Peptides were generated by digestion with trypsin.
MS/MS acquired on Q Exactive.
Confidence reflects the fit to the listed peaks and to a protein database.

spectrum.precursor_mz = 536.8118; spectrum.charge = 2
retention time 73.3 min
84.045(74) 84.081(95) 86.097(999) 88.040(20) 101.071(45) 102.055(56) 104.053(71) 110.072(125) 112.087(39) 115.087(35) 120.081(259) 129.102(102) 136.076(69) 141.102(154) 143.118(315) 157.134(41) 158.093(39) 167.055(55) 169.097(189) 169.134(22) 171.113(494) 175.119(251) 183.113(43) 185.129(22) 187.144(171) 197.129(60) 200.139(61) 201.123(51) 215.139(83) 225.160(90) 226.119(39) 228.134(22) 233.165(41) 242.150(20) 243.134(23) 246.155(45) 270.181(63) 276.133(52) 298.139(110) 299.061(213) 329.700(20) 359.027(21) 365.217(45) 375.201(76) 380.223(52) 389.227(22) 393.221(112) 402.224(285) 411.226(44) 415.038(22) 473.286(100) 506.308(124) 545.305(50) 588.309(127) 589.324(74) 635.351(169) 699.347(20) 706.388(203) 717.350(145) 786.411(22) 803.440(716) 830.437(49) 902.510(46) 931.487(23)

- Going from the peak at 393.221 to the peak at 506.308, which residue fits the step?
  A difference of 113.087 is observed; it matches leucine or isoleucine (L/I), residue mass 113.084.

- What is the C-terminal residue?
  It is arginine (R).

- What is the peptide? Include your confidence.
  GLVPAEIFAR
Assignment confidence: confident, 99%

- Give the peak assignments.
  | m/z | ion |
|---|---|
| 84.045 | imm(E-H2O) |
| 86.097 | imm(L/I) |
| 102.055 | imm(E) |
| 112.087 | imm(R-NH3) |
| 120.081 | imm(F) |
| 141.102 | int(PA-CO) |
| 143.118 | a2 |
| 158.093 | y1-NH3 |
| 169.097 | int(PA) |
| 169.134 | int(VP-CO) |
| 171.113 | b2 |
| 175.119 | y1 |
| 197.129 | int(VP) |
| 215.139 | int(EI-CO) |
| 243.134 | int(EI) |
| 246.155 | y2 |
| 270.181 | b3 |
| 298.139 | int(PAE) |
| 393.221 | y3 |
| 402.224 | y7 2+ |
| 411.226 | int(PAEI) |
| 506.308 | y4 |
| 635.351 | y5 |
| 706.388 | y6 |
| 786.411 | y7-NH3 |
| 803.440 | y7 |
| 902.510 | y8 |